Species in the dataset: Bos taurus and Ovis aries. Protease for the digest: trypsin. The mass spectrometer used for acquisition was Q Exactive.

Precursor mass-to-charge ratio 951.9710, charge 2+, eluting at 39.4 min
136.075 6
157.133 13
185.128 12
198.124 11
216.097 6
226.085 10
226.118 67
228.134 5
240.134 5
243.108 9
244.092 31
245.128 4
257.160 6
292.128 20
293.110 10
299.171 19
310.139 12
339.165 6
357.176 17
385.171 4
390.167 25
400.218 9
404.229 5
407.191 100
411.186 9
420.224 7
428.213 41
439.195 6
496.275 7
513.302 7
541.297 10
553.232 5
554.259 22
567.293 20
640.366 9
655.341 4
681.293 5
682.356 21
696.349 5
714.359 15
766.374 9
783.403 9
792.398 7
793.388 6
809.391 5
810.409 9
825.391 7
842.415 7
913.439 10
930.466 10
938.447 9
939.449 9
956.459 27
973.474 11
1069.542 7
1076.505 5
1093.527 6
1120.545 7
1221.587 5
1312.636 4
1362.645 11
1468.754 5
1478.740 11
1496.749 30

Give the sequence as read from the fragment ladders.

At charge 2+, a precursor m/z of 951.9710 gives a neutral mass of 1901.927 Da.

y series, C-terminal residue first, counted from water plus a proton (19.018):
y2 310.139: +291.121 = a gap that fits Q + Y (order open)
y3 407.191: +97.052 = P
y4 554.259: +147.068 = F
y5 682.356: +128.097 = K
y6 810.409: +128.053 = Q
y7 973.474: +163.065 = Y
y8 1120.545: +147.071 = F
y10 1362.645: +242.100 = a gap that fits N + Q (order open)
Interval from the last y ion to the full peptide (MH+): 540.29 = unidentified residues

With a proton (1.007) as the starting point, the b ladder from the N-terminus reads:
b2 185.128: +184.121 = a gap that fits A + L/I (order open)
b3 299.171: +114.043 = N
b4 428.213: +129.042 = E
b5 541.297: +113.084 = L/I
b6 655.341: +114.044 = N
b7 783.403: +128.062 = Q
b8 930.466: +147.063 = F
b9 1093.527: +163.061 = Y
b10 1221.587: +128.060 = Q
b12 1496.749: +275.162 = a gap that fits F + K (order open)
Taking water and the last b ion from MH+ leaves 388.18 = unidentified residues

So far the sequence reads {184.121}NELNQFYQKFP{291.121}, with masses in place of the unread parts. Leu and Ile weigh the same, so both are written L.

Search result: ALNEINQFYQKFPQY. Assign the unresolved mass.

- AL: calculated 184.121, observed 184.121
- QY: calculated 291.122, observed 291.121
The whole peptide comes to 1901.931 Da, against 1901.927 measured.

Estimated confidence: 99%
Identified fragments:
* 310.139 = y2
* 407.191 = y3
* 554.259 = y4
* 682.356 = y5
* 810.409 = y6
* 973.474 = y7
* 1120.545 = y8
* 1362.645 = y10
* 185.128 = b2
* 299.171 = b3
* 428.213 = b4
* 541.297 = b5
* 655.341 = b6
* 783.403 = b7
* 930.466 = b8
* 1093.527 = b9
* 1221.587 = b10
* 1496.749 = b12
* 292.128 = y2-H2O
* 293.110 = y2-NH3
* 390.167 = y3-NH3
* 793.388 = y6-NH3
* 411.186 = b4-NH3
* 766.374 = b7-NH3
* 913.439 = b8-NH3
* 1076.505 = b9-NH3
* 1478.740 = b12-H2O
* 157.133 = a2
* 400.218 = a4
* 513.302 = a5
* 1468.754 = a12
* 198.124 = PQ-CO internal
* 216.097 = NE-CO internal
* 226.118 = PQ internal
* 228.134 = LN internal
* 243.108 = NQ internal
* 244.092 = NE internal
* 245.128 = FP internal
* 257.160 = QK internal
* 339.165 = LNE-H2O internal
* 357.176 = LNE internal
* 404.229 = QKF internal
* 420.224 = YQK internal
* 439.195 = QFY internal
* 567.293 = FYQK internal
* 136.075 = immonium Y